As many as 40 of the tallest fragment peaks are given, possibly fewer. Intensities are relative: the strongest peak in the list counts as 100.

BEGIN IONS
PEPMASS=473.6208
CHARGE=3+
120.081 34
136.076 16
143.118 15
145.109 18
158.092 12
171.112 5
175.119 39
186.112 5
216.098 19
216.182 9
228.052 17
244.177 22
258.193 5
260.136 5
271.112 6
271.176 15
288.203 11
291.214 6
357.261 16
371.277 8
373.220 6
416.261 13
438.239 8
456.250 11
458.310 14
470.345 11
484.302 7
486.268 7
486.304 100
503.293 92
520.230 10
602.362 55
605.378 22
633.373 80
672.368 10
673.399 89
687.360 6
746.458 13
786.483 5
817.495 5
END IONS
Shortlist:
  [+144.1021]-VLEFIAVSQLR (high)
Chemical formula: C63[13C]3H111N16[15N]O17 | Precursor error: -0.6 ppm | Matched intensity: 84% | Bonds covered: 10 of 10 | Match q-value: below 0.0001 | Organism: Mus musculus | Residues whose order the peaks leave open: none
Fragment assignments: 120.081 imm(F), 143.118 internal AV-CO, 145.109 tag ion, 158.092 y1-NH3, 171.112 internal AV, 175.119 y1, 216.098 internal SQ, 216.182 a1, 244.177 b1, 271.176 y2-NH3, 288.203 y2, 357.261 b2, 416.261 y3, 458.310 a3, 486.268 y4-NH3, 486.304 b3, 503.293 y4, 602.362 y5, 605.378 a4, 633.373 b4, 673.399 y6, 746.458 b5, 786.483 y7, 817.495 b6

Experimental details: The sample material stems from Mus musculus. Sample conditions: material: sperm; itraq mix: Cmtm4 knockout and wild type. Proteolysis was carried out with trypsin. Instrument | Q Exactive.